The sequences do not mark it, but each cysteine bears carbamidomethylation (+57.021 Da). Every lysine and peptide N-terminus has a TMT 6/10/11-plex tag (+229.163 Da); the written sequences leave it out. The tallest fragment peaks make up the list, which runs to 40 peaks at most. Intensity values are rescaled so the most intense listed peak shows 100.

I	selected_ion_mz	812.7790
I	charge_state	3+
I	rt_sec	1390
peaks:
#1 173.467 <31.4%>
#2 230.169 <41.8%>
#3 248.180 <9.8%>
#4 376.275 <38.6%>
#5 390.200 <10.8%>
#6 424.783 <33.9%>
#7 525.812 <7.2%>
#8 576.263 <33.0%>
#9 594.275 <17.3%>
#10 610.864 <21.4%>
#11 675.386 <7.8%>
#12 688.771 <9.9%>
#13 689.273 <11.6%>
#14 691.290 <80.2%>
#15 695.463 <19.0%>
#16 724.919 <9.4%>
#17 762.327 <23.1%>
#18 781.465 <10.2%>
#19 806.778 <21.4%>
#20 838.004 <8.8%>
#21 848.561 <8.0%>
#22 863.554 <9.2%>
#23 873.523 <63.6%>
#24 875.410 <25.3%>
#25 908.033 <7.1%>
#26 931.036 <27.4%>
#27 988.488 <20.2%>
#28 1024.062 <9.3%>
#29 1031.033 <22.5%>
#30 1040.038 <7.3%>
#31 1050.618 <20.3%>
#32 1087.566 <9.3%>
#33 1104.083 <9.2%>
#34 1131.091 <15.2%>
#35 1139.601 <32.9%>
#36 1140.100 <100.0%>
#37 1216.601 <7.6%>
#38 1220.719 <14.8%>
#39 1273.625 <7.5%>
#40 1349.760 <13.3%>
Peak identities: 376.275 -> y1 +K, 848.561 -> y3 +KD, 424.783 -> y3(2+), 1050.618 -> y5 +SD, 525.812 -> y5(2+), 1220.719 -> y7 +GI, 610.864 -> y7(2+), 1349.760 -> y8 +E, 675.386 -> y8(2+), 724.919 -> y9(2+) +V, 781.465 -> y10(2+) +L, 838.004 -> y11(2+) +L, 873.523 -> y12(2+) +A, 931.036 -> y13(2+) +N(+0.98), 1024.062 -> y15(2+) +AD, 390.200 -> b1 +C, 576.263 -> b3 +AD, 691.290 -> b4 +N(+0.98), 762.327 -> b5 +A, 875.410 -> b6 +L, 988.488 -> b7 +L, 1087.566 -> b8 +V, 1216.601 -> b9 +E, 1273.625 -> b10 +G, 1031.033 -> b15(2+), 806.778 -> precursor-H2O(3+), 230.169 -> cleaved tag
Proposed sequence: CADN(+0.98)ALLVEGISDKDK
Confidence: very high
Modifications: deamidation on N4
Monoisotopic mass: 2435.3186 Da
Precursor error: -1.4 ppm
Cleavages seen: 12 of 15
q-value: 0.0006
Taxon: Chaetomium thermophilum
Measured neutral mass: 2435.315 Da
Residues the ladder does not order: A2-D3, S12-D13, K14-D15

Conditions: The sample is from Thermochaetoides thermophila. The study asks how the thermophilic fungus Chaetomium thermophilum adapts to high temperature. Mycelia grown for 3 days at the minimum, optimum and maximum growth temperatures (30, 50 and 55 °C) were compared by TMT-labelled quantitative proteomics and HILIC-enriched N-glycoproteomics. Conditions of this sample: strain: CGMCC 3.17990; material: mycelium; medium: CCM medium; time: 3 days growth; temperature: 30, 50 and 55 °C mixed in one TMT set; fraction: 8. Digestion enzyme: trypsin. MS instrument: Q Exactive Plus | fragmentation: HCD.